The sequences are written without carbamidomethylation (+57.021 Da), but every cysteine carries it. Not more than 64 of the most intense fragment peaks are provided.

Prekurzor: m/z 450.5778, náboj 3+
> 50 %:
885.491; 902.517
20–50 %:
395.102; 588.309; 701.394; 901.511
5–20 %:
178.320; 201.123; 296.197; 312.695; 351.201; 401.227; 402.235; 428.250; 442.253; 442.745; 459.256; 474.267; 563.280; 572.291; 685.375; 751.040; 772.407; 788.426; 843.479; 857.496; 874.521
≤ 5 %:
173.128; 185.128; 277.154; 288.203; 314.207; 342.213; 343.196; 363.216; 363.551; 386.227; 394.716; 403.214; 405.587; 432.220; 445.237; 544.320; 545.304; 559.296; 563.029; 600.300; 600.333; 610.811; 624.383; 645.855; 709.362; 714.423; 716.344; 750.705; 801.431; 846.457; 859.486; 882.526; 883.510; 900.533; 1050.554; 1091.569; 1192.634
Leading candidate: IEHPQSLIDAAR (0.90)
PTMs: none | Matched intensity: 7% | Backbone bonds with an ion: 7 of 11 | Stretches of unproven order: H3-S6
Fragment ions: 432.220 = y4, 545.304 = y5 +I, 1091.569 = z10, 610.811 = z11^2 +E, 403.214 = b7^2, 588.309 = b11^2, 709.362 = c6, 1050.554 = c9 +LID, 1192.634 = c11 +AA

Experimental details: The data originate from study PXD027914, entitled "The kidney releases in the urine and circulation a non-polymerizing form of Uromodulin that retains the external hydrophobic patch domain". Recorded for this sample: organism: Homo sapiens; method: Orbitrap Fusion Lumos, trypsin digest, EThcD. The enzyme used for digestion was trypsin. Tandem mass spectra were obtained by EThcD.